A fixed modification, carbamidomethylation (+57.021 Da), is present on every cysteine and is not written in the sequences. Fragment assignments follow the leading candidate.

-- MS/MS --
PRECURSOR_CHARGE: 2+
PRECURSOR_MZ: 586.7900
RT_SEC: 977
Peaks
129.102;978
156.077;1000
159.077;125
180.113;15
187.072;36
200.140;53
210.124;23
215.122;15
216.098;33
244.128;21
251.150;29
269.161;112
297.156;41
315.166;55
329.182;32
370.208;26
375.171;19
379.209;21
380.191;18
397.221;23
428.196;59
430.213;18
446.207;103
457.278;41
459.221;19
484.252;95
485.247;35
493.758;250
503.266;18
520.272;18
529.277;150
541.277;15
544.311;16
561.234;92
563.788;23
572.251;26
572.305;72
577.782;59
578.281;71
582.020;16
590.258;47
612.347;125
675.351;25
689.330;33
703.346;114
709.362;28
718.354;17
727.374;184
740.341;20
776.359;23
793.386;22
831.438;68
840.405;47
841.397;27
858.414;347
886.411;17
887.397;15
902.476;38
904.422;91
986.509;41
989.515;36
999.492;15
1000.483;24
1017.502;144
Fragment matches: 156.077 y1, 269.161 y2, 397.221 y3, 484.252 y4, 612.347 y5, 727.374 y6, 858.414 y7, 986.509 y8, 493.758 y8^2, 529.277 y9^2, 187.072 b2, 315.166 b3, 446.207 b4, 561.234 b5, 689.330 b6, 776.359 b7, 904.422 b8, 1017.502 b9, 251.150 y2-H2O, 379.209 y3-H2O, 380.191 y3-NH3, 709.362 y6-H2O, 840.405 y7-H2O, 485.247 y8-NH3^2, 520.272 y9-H2O^2, 297.156 b3-H2O, 428.196 b4-H2O, 886.411 b8-H2O, 887.397 b8-NH3, 999.492 b9-H2O, 1000.483 b9-NH3, 159.077 a2, 989.515 a9, 577.782 prec-H2O^2, 578.281 prec-NH3^2, 200.140 AK internal, 216.098 SQ internal, 244.128 DK internal, 329.182 SQI internal, 375.171 KMD internal, 457.278 KSQI internal, 459.221 DKSQ internal, 503.266 KMDK internal
Candidate peptides: {"DAKMDKSQIH": 0.99}
Modified residues: none
Calculated mass: 1171.5656 Da
Precursor mass error: -0.1 ppm
Backbone bonds with an ion: 9 of 9

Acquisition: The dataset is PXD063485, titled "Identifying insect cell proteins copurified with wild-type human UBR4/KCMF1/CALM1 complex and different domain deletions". This sample is of Trichoplusia ni origin. Conditions of this sample: strain: High Five cells; material: purified recombinant human UBR4/KCMF1/CALM1 complex with copurified insect proteins; extract: HisTrap affinity and size-exclusion purification. Digestion of the proteins employed Asp-N. Mass spectrometer Orbitrap Exploris 480, fragmentation HCD.